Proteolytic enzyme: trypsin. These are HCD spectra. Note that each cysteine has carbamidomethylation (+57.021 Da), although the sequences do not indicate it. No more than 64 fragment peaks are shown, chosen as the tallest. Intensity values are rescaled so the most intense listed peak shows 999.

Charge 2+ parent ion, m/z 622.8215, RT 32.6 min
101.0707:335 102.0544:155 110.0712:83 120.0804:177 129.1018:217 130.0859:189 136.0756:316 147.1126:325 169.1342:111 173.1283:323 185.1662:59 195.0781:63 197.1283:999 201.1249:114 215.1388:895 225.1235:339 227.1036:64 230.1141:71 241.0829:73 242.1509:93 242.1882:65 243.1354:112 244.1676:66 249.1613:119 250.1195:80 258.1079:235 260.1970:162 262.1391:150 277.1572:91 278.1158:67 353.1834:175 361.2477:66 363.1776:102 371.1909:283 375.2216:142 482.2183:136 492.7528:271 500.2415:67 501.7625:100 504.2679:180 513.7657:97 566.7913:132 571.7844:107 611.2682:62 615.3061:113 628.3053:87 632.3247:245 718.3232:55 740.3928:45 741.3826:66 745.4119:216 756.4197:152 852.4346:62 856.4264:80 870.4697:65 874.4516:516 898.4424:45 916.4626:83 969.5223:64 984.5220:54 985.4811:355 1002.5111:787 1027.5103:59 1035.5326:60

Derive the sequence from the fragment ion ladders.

The uncharged mass of the precursor at m/z 622.8215 (2+) is 1243.628 Da.

y ladder (C-terminus first), start = water + proton (19.018):
y1 147.1126: +128.0948 = K
y2 262.1391: +115.0265 = D
y3 375.2216: +113.0825 = L/I
y4 504.2679: +129.0463 = E
y5 632.3247: +128.0568 = Q
y6 745.4119: +113.0872 = L/I
y7 874.4516: +129.0397 = E
y8 1002.5111: +128.0595 = Q
Between the last y ion and the whole peptide (MH+): 242.12 = a gap, perhaps E + L/I, or K + N

Series: b; read from: N-terminus; start: a proton (1.007):
b2 243.1354: +242.1281 = a gap, perhaps E + L/I, or K + N
b3 371.1909: +128.0555 = Q
b4 500.2415: +129.0506 = E
b6 741.3826: +241.1411 = a gap, perhaps L/I + Q

Reading, N- to C-terminus: <242.1281>QELQELDK (unresolved stretches are given as masses). Read L as L or I.

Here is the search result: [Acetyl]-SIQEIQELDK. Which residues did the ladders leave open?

242.1281: [Acetyl]-SI, 242.127 by calculation
The whole peptide comes to 1243.630 Da, against 1243.628 measured.

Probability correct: 0.99
Ion assignments: 101.0707 (immonium Q) | 102.0544 (a1) | 129.1018 (y1-H2O) | 130.0859 (y1-NH3) | 147.1126 (y1) | 215.1388 (a2) | 225.1235 (b2-H2O) | 230.1141 (internal QE-CO) | 242.1509 (internal IQ) | 243.1354 (b2) | 258.1079 (internal QE) | 262.1391 (y2) | 353.1834 (b3-H2O) | 371.1909 (b3) | 375.2216 (y3) | 482.2183 (b4-H2O) | 492.7528 (y8-H2O^2+) | 500.2415 (b4) | 501.7625 (y8^2+) | 504.2679 (y4) | 615.3061 (y5-NH3) | 632.3247 (y5) | 741.3826 (b6) | 745.4119 (y6) | 856.4264 (y7-H2O) | 874.4516 (y7) | 985.4811 (y8-NH3) | 1002.5111 (y8)